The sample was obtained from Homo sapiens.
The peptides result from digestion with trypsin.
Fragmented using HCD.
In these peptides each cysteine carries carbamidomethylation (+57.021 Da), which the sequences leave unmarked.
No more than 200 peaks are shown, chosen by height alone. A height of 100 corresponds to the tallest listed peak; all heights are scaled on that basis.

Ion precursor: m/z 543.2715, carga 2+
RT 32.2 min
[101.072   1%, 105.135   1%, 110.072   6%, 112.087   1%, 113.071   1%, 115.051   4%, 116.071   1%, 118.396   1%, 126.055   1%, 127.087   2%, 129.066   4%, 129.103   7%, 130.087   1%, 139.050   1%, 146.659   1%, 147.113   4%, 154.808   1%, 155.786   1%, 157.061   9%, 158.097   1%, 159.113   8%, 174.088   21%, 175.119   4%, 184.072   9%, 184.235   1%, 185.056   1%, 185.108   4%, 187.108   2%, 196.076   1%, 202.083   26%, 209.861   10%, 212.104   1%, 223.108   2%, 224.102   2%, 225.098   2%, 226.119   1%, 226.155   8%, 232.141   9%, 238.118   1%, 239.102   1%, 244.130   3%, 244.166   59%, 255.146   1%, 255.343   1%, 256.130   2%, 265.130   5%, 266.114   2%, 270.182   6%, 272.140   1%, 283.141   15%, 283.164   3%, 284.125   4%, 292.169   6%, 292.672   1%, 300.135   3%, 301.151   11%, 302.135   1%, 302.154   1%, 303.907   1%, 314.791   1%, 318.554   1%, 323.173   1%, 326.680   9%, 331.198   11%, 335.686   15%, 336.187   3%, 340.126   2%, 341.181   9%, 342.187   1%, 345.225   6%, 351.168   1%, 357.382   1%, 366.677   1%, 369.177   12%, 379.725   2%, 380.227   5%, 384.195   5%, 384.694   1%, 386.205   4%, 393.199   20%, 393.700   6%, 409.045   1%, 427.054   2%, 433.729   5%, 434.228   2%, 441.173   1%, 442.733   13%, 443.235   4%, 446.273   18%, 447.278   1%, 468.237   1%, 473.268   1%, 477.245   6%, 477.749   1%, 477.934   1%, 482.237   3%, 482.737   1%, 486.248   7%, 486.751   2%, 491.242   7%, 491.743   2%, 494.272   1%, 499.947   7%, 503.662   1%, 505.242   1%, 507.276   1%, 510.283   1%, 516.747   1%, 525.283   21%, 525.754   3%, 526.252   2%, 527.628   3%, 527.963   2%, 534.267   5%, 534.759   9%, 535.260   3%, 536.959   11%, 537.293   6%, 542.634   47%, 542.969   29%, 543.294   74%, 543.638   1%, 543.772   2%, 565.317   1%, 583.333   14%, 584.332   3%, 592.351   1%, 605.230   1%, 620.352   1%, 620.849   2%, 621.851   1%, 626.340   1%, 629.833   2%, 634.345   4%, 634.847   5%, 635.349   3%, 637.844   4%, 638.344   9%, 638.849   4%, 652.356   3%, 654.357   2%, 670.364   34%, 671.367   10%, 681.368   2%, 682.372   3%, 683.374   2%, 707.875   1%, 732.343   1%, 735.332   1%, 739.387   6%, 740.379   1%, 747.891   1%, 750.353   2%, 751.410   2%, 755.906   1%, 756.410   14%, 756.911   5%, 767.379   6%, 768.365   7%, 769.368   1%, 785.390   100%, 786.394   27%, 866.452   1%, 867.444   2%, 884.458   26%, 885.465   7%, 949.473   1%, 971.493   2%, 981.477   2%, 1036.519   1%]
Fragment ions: 110.072 (imm H); 112.087 (imm R-NH3); 159.113 (int. SV-CO); 174.088 (a2); 175.119 (y1); 184.072 (b2-H2O); 185.056 (b2-NH3); 187.108 (int. SV); 202.083 (b2); 225.098 (int. SH); 232.141 (y2); 283.141 (b3-H2O); 283.164 (y5-H2O²⁺); 284.125 (b3-NH3); 292.169 (y5²⁺); 292.672 (y5²⁺ isotope); 301.151 (b3); 302.135 (int. SVN[Deamidated]); 302.154 (b3 isotope); 326.680 (y6-H2O²⁺); 335.686 (y6²⁺); 336.187 (y6²⁺ isotope); 340.126 (int. N[Deamidated]SH); 345.225 (y3); 384.195 (y7-H2O²⁺); 384.694 (y7-H2O²⁺ isotope); 393.199 (y7²⁺); 393.700 (y7²⁺ isotope); 433.729 (y8-H2O²⁺); 434.228 (y8-H2O²⁺ isotope); 441.173 (int. N[Deamidated]SHT); 442.733 (y8²⁺); 443.235 (y8²⁺ isotope); 446.273 (y4); 447.278 (y4 isotope); 477.245 (y9-H2O²⁺); 477.749 (y9-H2O²⁺ isotope); 486.248 (y9²⁺); 486.751 (y9²⁺ isotope); 534.267 (precursor-H2O²⁺); 534.759 (precursor-NH3²⁺); 535.260 (precursor-NH3²⁺ isotope); 565.317 (y5-H2O); 583.333 (y5); 584.332 (y5 isotope); 652.356 (y6-H2O); 670.364 (y6); 671.367 (y6 isotope); 767.379 (y7-H2O); 768.365 (y7-NH3); 769.368 (y7-NH3 isotope); 785.390 (y7); 786.394 (y7 isotope); 866.452 (y8-H2O); 884.458 (y8); 885.465 (y8 isotope); 971.493 (y9)
Best candidate: NSVN[Deamidated]SHTIGR
P(correct): 99%
Mods: deamidation on N4
Bonds covered: 9 of 9
Species: Homo sapiens
Order not shown by the fragments: none